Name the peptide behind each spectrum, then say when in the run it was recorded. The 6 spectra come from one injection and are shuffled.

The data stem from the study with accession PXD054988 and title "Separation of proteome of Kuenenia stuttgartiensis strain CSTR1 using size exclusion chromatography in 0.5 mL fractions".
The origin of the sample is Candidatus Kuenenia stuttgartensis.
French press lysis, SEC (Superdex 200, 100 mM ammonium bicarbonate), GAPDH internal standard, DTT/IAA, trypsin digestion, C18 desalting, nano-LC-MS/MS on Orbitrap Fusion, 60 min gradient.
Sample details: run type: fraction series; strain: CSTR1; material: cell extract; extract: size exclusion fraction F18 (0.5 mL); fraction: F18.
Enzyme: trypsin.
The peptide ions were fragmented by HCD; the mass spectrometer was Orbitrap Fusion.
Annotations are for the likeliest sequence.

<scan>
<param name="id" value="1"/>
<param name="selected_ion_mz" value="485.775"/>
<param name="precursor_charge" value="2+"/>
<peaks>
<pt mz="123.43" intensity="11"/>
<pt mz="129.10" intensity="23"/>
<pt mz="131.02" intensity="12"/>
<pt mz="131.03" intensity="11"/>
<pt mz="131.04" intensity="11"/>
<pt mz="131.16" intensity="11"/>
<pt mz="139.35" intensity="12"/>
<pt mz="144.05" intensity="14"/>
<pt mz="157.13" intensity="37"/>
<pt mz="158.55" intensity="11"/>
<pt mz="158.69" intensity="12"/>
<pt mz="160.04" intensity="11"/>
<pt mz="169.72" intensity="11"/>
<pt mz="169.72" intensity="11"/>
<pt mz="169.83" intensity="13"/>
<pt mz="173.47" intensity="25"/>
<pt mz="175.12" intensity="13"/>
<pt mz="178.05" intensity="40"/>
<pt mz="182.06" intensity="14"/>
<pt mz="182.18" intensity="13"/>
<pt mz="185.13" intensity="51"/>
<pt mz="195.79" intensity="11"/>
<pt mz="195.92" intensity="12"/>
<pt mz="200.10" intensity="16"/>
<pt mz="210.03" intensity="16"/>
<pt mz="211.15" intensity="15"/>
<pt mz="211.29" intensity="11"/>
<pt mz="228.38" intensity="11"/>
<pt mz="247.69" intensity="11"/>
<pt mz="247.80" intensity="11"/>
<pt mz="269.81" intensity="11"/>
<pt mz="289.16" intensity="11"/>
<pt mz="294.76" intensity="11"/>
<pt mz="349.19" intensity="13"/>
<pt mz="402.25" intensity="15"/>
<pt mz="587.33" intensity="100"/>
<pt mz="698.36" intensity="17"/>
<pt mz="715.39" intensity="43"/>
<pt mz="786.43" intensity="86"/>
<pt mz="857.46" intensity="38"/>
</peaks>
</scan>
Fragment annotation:
ion	m/z
a(2)+	157.13
y(1)+	175.12
b(2)+	185.13
internal AQ	200.10
y(2)+	289.16
y(3)+	402.25
y(5)+	587.33
y(6)-NH3+	698.36
y(6)+	715.39
y(7)+	786.43
y(8)+	857.46
Proposed sequence: LAAQGQINR - high
Elution time: 13.5 minutes

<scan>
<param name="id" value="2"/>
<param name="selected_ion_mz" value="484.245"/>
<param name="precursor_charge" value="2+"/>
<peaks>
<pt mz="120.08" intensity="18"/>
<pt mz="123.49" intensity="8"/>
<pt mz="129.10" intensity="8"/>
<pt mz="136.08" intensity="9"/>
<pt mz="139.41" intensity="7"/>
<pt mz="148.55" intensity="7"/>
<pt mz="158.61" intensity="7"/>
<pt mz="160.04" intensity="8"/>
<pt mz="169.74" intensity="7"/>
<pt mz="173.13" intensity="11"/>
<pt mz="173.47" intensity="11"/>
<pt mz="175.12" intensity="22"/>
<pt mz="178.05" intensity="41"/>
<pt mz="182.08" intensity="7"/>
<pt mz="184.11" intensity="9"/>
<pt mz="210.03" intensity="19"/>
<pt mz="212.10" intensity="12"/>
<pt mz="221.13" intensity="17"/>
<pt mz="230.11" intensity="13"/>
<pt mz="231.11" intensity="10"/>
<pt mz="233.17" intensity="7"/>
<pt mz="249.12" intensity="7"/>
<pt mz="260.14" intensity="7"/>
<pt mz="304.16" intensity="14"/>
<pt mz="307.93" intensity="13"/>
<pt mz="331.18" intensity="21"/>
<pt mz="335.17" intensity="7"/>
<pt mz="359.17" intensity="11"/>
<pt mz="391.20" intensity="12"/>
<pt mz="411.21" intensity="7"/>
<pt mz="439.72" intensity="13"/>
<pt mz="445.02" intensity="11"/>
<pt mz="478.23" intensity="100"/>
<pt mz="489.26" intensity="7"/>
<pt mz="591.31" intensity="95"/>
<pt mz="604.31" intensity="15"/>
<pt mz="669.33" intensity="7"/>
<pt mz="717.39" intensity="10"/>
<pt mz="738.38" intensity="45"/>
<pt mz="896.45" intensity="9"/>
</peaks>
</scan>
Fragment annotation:
ion	m/z
F immonium	120.08
y(1)+	175.12
b(3)-H2O+	212.10
internal TF-CO	221.13
b(3)+	230.11
internal TF-H2O	231.11
internal TF	249.12
y(2)+	304.16
b(4)-H2O+	359.17
y(3)+	391.20
y(7)-H2O++	411.21
y(8)-H2O++	439.72
y(4)+	478.23
y(5)+	591.31
y(6)+	738.38
y(8)+	896.45
Proposed sequence: AGTFISSER - high
Elution time: 16.4 minutes

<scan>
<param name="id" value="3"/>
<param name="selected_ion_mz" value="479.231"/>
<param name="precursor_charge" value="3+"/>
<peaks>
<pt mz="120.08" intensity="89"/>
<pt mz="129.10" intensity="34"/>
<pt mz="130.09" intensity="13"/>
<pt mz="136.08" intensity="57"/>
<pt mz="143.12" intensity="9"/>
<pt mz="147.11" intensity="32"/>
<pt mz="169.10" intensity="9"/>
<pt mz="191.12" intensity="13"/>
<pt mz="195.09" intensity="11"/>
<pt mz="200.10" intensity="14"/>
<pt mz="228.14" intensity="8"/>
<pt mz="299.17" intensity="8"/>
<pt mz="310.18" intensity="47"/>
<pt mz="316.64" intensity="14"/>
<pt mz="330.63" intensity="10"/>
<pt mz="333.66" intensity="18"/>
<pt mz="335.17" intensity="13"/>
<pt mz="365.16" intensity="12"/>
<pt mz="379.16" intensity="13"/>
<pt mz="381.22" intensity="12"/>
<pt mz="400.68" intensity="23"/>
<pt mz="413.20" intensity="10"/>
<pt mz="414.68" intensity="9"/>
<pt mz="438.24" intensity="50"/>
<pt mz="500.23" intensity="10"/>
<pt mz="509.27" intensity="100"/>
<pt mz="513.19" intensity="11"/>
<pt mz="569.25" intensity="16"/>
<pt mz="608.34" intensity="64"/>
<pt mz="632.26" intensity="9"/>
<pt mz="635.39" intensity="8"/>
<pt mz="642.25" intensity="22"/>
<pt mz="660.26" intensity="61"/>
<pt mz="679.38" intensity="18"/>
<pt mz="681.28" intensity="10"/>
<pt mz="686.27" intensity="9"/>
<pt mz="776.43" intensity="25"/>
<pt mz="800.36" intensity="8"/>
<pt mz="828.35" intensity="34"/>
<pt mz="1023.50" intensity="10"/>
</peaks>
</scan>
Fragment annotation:
ion	m/z
F immonium	120.08
y(1)-H2O+	129.10
y(1)-NH3+	130.09
Y immonium	136.08
y(1)+	147.11
internal PA	169.10
a(2)+	191.12
internal GH	195.09
internal AGA	200.10
internal VAG	228.14
internal AVAG	299.17
y(2)+	310.18
b(6)++	330.63
b(7)++	379.16
y(3)+	381.22
b(4)+	413.20
b(8)++	414.68
y(4)+	438.24
b(5)+	500.23
y(5)+	509.27
y(6)+	608.34
a(6)+	632.26
b(6)-H2O+	642.25
b(6)+	660.26
y(7)+	679.38
y(8)+	776.43
a(8)+	800.36
b(8)+	828.35
y(10)+	1023.50
Proposed sequence: FAGHSC[Carbamidomethyl]PAVAGAYK - high
Elution time: 17.8 minutes

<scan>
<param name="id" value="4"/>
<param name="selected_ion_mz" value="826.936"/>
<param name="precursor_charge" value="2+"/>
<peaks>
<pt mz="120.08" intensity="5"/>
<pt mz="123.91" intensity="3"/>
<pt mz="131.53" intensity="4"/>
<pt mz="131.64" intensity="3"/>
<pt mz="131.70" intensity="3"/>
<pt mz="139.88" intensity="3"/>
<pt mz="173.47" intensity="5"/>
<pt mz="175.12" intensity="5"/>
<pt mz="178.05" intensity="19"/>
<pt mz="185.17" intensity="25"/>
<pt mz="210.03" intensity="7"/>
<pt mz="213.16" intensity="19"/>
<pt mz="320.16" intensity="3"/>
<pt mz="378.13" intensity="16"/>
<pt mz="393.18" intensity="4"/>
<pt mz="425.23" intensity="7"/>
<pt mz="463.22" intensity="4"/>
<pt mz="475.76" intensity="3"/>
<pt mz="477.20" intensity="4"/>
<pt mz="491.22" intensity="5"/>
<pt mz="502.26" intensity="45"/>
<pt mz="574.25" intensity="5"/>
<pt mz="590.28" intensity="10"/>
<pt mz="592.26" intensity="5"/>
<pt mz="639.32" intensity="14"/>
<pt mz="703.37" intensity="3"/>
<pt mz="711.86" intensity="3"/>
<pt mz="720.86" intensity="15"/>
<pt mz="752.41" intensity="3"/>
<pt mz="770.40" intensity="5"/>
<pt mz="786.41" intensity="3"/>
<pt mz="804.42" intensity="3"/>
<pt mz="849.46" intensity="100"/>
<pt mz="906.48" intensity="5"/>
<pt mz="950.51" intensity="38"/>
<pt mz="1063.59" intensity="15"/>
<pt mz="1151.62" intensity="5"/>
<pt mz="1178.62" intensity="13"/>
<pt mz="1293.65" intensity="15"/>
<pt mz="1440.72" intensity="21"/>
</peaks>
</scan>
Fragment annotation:
ion	m/z
F immonium	120.08
y(1)+	175.12
a(2)+	185.17
b(2)+	213.16
internal FDD	378.13
y(7)++	425.23
y(8)++	475.76
internal VFDD	477.20
internal FDDL	491.22
y(4)+	502.26
b(5)+	590.28
y(5)+	639.32
b(6)+	703.37
y(12)-H2O++	711.86
y(12)++	720.86
y(6)+	752.41
y(13)++	770.40
b(7)-H2O+	786.41
b(7)+	804.42
y(7)+	849.46
y(8)+	950.51
y(9)+	1063.59
b(10)+	1151.62
y(10)+	1178.62
y(11)+	1293.65
y(12)+	1440.72
Proposed sequence: IVFDDLTPLHPTER - high
Elution time: 25.8 minutes

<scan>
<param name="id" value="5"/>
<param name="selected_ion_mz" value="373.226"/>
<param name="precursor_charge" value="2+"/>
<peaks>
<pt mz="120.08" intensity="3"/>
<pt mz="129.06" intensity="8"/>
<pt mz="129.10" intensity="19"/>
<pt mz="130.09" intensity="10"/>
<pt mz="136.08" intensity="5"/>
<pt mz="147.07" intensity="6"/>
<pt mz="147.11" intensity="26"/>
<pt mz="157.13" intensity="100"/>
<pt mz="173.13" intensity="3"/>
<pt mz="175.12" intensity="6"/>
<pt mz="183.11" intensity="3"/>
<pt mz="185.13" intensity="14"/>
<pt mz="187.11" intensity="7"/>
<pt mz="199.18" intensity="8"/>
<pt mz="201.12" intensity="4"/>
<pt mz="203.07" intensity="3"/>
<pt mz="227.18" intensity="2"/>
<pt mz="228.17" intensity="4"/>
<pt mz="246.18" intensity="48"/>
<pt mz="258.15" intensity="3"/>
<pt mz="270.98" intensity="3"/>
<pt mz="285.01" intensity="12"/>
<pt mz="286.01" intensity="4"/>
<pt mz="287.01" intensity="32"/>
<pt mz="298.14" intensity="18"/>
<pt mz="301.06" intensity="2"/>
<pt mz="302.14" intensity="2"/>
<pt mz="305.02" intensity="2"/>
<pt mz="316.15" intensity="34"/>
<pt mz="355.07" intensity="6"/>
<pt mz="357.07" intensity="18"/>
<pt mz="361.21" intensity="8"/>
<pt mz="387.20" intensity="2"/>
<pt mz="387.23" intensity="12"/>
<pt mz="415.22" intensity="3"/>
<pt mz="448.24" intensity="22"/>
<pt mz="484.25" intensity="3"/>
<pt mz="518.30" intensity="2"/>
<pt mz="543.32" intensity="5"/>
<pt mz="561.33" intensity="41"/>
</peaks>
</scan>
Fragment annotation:
ion	m/z
y(1)-H2O+	129.10
y(1)-NH3+	130.09
y(1)+	147.11
a(2)+	157.13
internal LS-CO	173.13
internal LS-H2O	183.11
b(2)+	185.13
internal IL-CO	199.18
internal LS	201.12
internal SD	203.07
internal IL	227.18
y(2)-H2O+	228.17
y(2)+	246.18
internal LSD-H2O	298.14
internal SDV	302.14
internal LSD	316.15
y(3)+	361.21
internal LSDV	415.22
y(4)+	448.24
y(5)-H2O+	543.32
y(5)+	561.33
Proposed sequence: AILSDVK - high
Elution time: 17.1 minutes

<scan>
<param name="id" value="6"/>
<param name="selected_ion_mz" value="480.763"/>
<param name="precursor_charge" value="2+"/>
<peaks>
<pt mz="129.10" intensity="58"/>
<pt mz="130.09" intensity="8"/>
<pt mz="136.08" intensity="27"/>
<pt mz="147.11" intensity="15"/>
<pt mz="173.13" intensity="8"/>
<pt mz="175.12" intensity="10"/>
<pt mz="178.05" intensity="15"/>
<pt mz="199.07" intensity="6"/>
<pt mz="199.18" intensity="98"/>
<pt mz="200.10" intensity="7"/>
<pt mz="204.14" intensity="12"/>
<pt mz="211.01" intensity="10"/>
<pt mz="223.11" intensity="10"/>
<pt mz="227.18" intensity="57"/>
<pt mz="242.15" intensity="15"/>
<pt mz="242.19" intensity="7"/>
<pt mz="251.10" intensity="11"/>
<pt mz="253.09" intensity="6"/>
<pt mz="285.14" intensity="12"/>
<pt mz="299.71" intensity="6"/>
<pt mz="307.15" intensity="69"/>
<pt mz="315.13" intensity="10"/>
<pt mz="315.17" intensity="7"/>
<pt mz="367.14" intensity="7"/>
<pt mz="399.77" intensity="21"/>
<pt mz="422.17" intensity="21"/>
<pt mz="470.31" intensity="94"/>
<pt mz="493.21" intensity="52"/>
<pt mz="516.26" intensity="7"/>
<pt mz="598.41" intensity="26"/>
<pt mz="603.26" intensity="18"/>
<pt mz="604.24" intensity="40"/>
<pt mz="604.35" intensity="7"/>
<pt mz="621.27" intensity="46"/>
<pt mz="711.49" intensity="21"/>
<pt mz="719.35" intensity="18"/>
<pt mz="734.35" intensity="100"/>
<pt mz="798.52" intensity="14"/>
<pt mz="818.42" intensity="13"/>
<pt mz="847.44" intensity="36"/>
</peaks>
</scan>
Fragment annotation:
ion	m/z
y(1)-H2O+	129.10
y(1)-NH3+	130.09
y(1)+	147.11
a(2)+	199.18
internal QA	200.10
b(2)+	227.18
internal IQ	242.15
y(2)+	307.15
internal QAD	315.13
y(3)+	422.17
y(4)+	493.21
y(5)-H2O+	603.26
y(5)-NH3+	604.24
y(5)+	621.27
y(6)+	734.35
y(7)+	847.44
Proposed sequence: ILIQADC[Carbamidomethyl]K - high
Elution time: 17.2 minutes